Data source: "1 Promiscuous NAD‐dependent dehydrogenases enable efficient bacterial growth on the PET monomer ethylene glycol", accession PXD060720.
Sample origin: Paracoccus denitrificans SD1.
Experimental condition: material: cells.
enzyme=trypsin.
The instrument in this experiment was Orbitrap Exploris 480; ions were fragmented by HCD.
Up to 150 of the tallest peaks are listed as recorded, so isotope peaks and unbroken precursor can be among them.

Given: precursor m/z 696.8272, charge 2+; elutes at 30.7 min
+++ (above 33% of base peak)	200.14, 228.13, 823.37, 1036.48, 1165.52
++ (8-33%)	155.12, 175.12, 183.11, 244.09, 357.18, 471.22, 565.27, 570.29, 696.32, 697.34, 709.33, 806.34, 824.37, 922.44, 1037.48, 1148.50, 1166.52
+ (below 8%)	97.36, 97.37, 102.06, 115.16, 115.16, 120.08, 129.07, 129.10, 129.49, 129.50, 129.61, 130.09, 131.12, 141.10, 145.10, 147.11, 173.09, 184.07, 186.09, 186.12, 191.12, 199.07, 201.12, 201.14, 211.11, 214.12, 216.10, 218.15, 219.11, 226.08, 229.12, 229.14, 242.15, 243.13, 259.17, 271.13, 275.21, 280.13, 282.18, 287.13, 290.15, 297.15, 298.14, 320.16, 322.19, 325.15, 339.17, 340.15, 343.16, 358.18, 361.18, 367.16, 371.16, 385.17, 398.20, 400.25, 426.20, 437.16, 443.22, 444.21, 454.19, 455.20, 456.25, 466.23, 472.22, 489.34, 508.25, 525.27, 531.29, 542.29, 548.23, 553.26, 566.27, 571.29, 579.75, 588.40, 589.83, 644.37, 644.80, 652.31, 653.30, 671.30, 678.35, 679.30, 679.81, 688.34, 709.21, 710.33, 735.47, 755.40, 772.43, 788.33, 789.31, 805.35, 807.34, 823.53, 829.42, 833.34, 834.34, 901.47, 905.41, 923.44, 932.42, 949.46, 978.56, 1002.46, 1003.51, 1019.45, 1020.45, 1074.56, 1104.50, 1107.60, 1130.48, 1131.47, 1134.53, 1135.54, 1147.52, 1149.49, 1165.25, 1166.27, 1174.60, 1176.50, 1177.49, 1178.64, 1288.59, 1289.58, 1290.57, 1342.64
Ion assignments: {"102.06": "immonium E", "120.08": "immonium F", "175.12": "y1", "186.12": "internal-NV-CO", "200.14": "a2", "201.14": "a2 13C", "211.11": "b2-NH3", "214.12": "internal-NV", "216.10": "internal-EN-CO", "226.08": "internal-EN-H2O", "228.13": "b2", "229.14": "b2 13C", "243.13": "internal-IE", "244.09": "internal-EN", "290.15": "y2", "325.15": "internal-ENV-H2O", "339.17": "b3-H2O", "340.15": "b3-NH3", "343.16": "internal-ENV", "357.18": "b3", "358.18": "b3 13C", "361.18": "y3", "443.22": "a4", "454.19": "b4-NH3", "455.20": "b4-NH3 13C", "456.25": "internal-IENV", "471.22": "b4", "472.22": "b4 13C", "508.25": "y4", "542.29": "a5", "553.26": "b5-NH3", "565.27": "y5", "566.27": "y5 13C", "570.29": "b5", "571.29": "b5 13C", "652.31": "y6", "653.30": "y6 13C", "709.33": "y7", "710.33": "y7 13C", "805.35": "y8-H2O", "806.34": "y8-NH3", "807.34": "y8-NH3 13C", "823.37": "y8", "824.37": "y8 13C", "905.41": "y9-NH3", "922.44": "y9", "923.44": "y9 13C", "1019.45": "y10-NH3", "1020.45": "y10-NH3 13C", "1036.48": "y10", "1037.48": "y10 13C", "1147.52": "y11-H2O", "1148.50": "y11-NH3", "1165.52": "y11", "1166.52": "y11 13C"}
Hits: {"NIENVNGSGFADR": "99%"}
Mods: none
Formula: C57H89N19O22
Mass error: -2.2 ppm
Explained intensity: 77%
Protein match: Hemolysin-type calcium-binding region (Pden_0560, A1AZH8)
Probably co-isolated: FATATEQLANQAK (2+), giving y1 147.11, y2 218.15, b2 219.11, b3 320.16, y5 531.29, y6 644.37, y7 772.43, y8 901.47